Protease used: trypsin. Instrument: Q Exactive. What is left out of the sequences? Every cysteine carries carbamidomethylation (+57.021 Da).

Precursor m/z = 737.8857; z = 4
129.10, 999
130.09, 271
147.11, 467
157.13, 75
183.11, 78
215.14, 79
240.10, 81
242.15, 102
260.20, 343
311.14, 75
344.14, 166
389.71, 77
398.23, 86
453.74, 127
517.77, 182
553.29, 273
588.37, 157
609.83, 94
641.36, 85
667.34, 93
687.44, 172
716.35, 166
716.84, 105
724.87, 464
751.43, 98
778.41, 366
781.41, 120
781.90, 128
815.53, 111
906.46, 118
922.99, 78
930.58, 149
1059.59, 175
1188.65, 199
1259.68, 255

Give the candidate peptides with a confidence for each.
KALQEAHQQALDDLQAEEDKVNTLIK (0.99)

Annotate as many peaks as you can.
129.10,y1-H2O
130.09,y1-NH3
147.11,y1
183.11,b2-NH3
215.14,internal TL
242.15,internal LQ
260.20,y2
344.14,internal LDD
389.71,b7^2
453.74,b8^2
517.77,b9^2
553.29,b10^2
588.37,y5
609.83,b11^2
641.36,b6
667.34,b12^2
687.44,y6
716.35,b13-NH3^2
724.87,b13^2
778.41,b7
781.41,b14^2
815.53,y7
906.46,b8
930.58,y8
1059.59,y9
1188.65,y10
1259.68,y11

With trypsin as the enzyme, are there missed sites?
Yes: after K1 and K20 (2 in all).

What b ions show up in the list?
b6, b7, b8, b9, b10, b11, b12, b13 and b14.

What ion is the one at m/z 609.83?
Assignment for m/z 609.83: b11^2, i.e. the first 11 residues (KALQEAHQQAL), charge 2+.